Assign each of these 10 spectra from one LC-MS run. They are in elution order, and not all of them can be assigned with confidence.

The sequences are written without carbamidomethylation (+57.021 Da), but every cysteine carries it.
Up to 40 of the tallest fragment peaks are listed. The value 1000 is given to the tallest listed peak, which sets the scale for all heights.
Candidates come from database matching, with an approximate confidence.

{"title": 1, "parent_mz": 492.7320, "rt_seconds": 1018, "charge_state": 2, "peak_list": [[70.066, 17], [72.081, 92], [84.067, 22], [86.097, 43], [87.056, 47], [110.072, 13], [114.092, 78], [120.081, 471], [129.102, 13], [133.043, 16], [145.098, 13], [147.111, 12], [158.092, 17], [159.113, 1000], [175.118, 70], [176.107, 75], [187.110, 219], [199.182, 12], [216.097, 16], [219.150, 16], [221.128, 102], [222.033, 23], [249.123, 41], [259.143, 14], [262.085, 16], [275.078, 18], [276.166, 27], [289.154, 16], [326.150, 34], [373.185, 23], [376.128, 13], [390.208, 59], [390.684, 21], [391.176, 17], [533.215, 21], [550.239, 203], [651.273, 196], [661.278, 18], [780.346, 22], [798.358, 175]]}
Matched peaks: 175.118: y1 +R; 276.166: y2 +T; 390.208: y3 +N; 550.239: y4 +C; 326.150: y5 2+ +T; 798.358: y6 +F; 187.110: b2 +SV; 158.092: y1-NH3; 259.143: y2-NH3; 373.185: y3-NH3; 533.215: y4-NH3; 780.346: y6-H2O; 390.684: y6-H2O 2+; 159.113: a2; 216.097: internal-NT; 221.128: internal-FT-CO; 249.123: internal-FT; 262.085: internal-TC; 275.078: internal-CN; 376.128: internal-TCN; 72.081: imm V; 87.056: imm N; 120.081: imm F; 133.043: imm C(cam)
Assignment: SVFTCNTR, probability 99%
Mods: only the fixed ones
Elemental formula: C40H65N13O14S
Bond coverage: 6 of 7
Order not fixed by the main ion series: S1-V2

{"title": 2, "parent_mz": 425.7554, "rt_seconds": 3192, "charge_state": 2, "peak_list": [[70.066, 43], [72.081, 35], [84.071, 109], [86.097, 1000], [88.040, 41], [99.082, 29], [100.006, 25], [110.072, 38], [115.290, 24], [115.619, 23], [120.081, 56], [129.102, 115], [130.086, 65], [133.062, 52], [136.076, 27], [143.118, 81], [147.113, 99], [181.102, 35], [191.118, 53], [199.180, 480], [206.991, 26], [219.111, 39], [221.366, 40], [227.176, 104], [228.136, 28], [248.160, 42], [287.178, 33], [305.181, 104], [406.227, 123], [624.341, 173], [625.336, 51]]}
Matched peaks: 147.113: y1 +K; 248.160: y2 +T; 305.181: y3 +G; 406.227: y4 +T; 624.341: y6 +AF; 227.176: b2 +LL; 129.102: y1-H2O; 130.086: y1-NH3; 199.180: a2; 191.118: internal-AF-CO; 219.111: internal-AF; 86.097: imm L/I; 120.081: imm F
Assignment: LLAFTGTK, probability 70%; alternatively ILAFTGTK, probability 30%
The sequence fits with Ile and with Leu.

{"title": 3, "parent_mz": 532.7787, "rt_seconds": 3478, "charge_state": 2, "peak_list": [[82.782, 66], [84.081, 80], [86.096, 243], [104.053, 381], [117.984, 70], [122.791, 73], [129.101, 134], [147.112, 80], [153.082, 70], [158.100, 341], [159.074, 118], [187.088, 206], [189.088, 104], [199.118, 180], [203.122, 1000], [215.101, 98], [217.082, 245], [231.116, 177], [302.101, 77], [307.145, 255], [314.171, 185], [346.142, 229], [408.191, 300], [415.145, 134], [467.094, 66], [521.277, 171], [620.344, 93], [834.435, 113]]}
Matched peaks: 147.112: y1 +K; 307.145: y2 +C; 408.191: y3 +T; 521.277: y4 +L; 620.344: y5 +V; 834.435: y7 +DV; 231.116: b2 +MV; 346.142: b3 +D; 129.101: y1-H2O; 203.122: a2; 215.101: internal-VD; 314.171: internal-VDV; 84.081: imm K-NH3; 86.096: imm L/I; 104.053: imm M
Assignment: MVDVVLTCK, probability 99%
Mods: only the fixed ones
Elemental formula: C45H81N11O14S2
Bond coverage: 7 of 8
Order not fixed by the main ion series: M1-V2

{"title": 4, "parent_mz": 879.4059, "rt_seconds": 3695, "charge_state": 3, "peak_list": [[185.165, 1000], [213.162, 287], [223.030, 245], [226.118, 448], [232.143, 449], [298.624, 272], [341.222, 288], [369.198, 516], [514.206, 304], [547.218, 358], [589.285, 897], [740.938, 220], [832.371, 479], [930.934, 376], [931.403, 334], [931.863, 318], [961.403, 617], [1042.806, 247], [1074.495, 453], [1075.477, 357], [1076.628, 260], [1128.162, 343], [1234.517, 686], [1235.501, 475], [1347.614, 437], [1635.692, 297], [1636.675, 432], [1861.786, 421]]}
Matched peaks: 232.143: y2 +GR; 369.198: y3 +H; 589.285: y5 +GY; 832.371: y7 +NE; 961.403: y8 +E; 1074.495: y9 +L; 1234.517: y10 +C; 1347.614: y11 +L; 1635.692: y13 +CQ; 213.162: b2 +LV; 341.222: b3 +Q; 185.165: a2; 226.118: internal-PQ; 514.206: internal-PQCQ
Assignment: LVQASNYPQCQLCLENEGYHGR, probability 99%
Mods: only the fixed ones
Elemental formula: C111H170N34O37S2
Bond coverage: 11 of 21
Order not fixed by the main ion series: L1-V2, A4-Q9, C10-Q11, N16-E17, G18-Y19, G21-R22

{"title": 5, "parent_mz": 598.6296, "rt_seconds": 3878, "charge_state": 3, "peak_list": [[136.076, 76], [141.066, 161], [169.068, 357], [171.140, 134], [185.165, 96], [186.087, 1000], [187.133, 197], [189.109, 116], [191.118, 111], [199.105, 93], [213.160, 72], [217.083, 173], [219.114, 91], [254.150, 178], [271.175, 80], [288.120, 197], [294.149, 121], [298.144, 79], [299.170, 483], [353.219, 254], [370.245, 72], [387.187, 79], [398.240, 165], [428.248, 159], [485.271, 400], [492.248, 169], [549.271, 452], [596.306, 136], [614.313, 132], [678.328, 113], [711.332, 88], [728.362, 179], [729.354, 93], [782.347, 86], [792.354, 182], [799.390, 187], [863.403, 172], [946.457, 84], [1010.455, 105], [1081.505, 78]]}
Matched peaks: 294.149: y2 +M(ox)K; 492.248: y4 +PT; 549.271: y5 +G; 792.354: y7 +NE; 863.403: y8 +A; 1010.455: y9 +F; 1081.505: y10 +A; 186.087: b2 +AN; 299.170: b3 +L; 398.240: b4 +V; 428.248: y4-CH4SO; 485.271: y5-CH4SO; 614.313: y6-CH4SO; 728.362: y7-CH4SO; 799.390: y8-CH4SO; 946.457: y9-CH4SO; 271.175: a3; 370.245: a4; 185.165: internal-LV-CO; 191.118: internal-AF-CO; 213.160: internal-LV; 217.083: internal-SE; 219.114: internal-AF; 288.120: internal-SEA; 387.187: internal-VSEA
Assignment: ANLVVSEAFANEGPTM(ox)K, probability 99%
Mods: oxidation on M16
Elemental formula: C77H124N20O27S
Bond coverage: 10 of 16
Order not fixed by the main ion series: A1-N2, V5-E7, N11-E12, P14-T15, M16-K17

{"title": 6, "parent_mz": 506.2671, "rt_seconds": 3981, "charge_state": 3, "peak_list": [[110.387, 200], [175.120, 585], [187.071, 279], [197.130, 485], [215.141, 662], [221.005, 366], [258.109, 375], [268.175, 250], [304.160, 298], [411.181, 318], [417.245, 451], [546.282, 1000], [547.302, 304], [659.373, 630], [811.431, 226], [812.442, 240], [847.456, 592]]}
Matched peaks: 175.120: y1 +R; 304.160: y2 +E; 417.245: y3 +I; 546.282: y4 +E; 659.373: y5 +I; 847.456: y7 +ST; 411.181: b4-H2O; 215.141: a2; 187.071: internal-AD; 258.109: internal-ADA
Assignment: ELADAAVSTIEIER, probability 90%
Mods: none
Elemental formula: C64H109N17O25
Bond coverage: 6 of 13
Order not fixed by the main ion series: E1-V7, S8-T9

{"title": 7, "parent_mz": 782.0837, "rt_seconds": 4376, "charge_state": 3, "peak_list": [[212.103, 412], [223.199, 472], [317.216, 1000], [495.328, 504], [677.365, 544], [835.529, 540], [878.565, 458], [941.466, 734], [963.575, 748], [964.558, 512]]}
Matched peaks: 317.216: y3 +GIK; 941.466: y8; 495.328: b5; 835.529: b9; 677.365: y6-CH4SO; 212.103: internal-PN
Assignment: KPIGVLGIGAGPNNDSLM(ox)NYGIK, probability 60%

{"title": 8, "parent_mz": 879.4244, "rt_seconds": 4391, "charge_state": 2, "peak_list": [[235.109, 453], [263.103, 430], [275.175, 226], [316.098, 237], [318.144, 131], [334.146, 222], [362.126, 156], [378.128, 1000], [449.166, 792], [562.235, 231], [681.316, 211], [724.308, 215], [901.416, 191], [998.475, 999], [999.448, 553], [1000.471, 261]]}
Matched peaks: 275.175: y3 +AGK; 681.316: y6 +YNE; 901.416: y8 +GY; 998.475: y9 +P; 263.103: b2 +DF; 378.128: b3 +D; 449.166: b4 +A; 235.109: a2; 318.144: internal-PGY
Assignment: DFDAIVVPGYYNEAGK, probability 90%
Mods: none
Elemental formula: C81H116N18O26
Bond coverage: 7 of 15
Order not fixed by the main ion series: D1-F2, I5-V7, G9-Y10, Y11-E13, A14-K16

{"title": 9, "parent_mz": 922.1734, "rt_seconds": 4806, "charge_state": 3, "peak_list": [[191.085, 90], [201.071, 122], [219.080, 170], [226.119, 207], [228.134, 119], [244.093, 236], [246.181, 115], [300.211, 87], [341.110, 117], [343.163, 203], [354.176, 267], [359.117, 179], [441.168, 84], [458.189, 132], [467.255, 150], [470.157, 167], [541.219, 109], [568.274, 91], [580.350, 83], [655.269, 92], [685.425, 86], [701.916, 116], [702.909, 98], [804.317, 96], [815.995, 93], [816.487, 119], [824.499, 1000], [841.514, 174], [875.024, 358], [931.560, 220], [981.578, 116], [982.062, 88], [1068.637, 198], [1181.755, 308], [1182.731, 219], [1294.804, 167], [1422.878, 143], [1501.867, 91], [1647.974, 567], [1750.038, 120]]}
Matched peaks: 246.181: y2 +VK; 685.425: y7; 841.514: y8 +R; 1068.637: y10 +NI; 1294.804: y12 +II; 1422.878: y13 +Q; 1647.974: y15 +PQ; 824.499: y15 2+; 875.024: y16 2+ +T; 931.560: y17 2+ +L; 219.080: b2 +MS; 804.317: b7; 815.995: y15-NH3 2+; 201.071: b2-H2O; 191.085: a2; 226.119: internal-PQ; 228.134: internal-VQ; 244.093: internal-QD; 341.110: internal-DNE-H2O; 343.163: internal-VQD; 354.176: internal-PQQ; 359.117: internal-DNE; 458.189: internal-DNEV
Assignment: MSVQDNEVLTPQQIINIRPVTAAVK, probability 99%
Mods: none
Elemental formula: C120H206N34O38S
Bond coverage: 11 of 24
Order not fixed by the main ion series: M1-S2, V3-E7, P11-Q12, N16-I17, P19-A23, V24-K25

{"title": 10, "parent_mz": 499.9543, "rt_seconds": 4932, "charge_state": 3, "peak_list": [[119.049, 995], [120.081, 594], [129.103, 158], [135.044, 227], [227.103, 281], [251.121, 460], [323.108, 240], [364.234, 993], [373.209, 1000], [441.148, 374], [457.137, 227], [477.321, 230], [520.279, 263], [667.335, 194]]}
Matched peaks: 373.209: y3 +PEK; 520.279: y4 +F; 364.234: b3 +LHL; 477.321: b4 +I; 129.103: y1-H2O; 227.103: internal-PE; 120.081: imm F
Assignment: LHLIPSGIFFPEK, probability 90%
Mods: none
Elemental formula: C74H112N16O17
Bond coverage: 4 of 12
Order not fixed by the main ion series: L1-L3, P5-F9, P11-K13

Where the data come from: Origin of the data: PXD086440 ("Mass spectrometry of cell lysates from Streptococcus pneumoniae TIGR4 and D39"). Species in the dataset: Streptococcus pneumoniae TIGR4 and Streptococcus pneumoniae D39. Sample conditions: strain: TIGR4; genotype: wild type; material: cell lysate; extract: size-exclusion fractions 4-5, >10 kDa, SDS-PAGE band. Protease used: trypsin. The spectra were recorded on Q Exactive HF.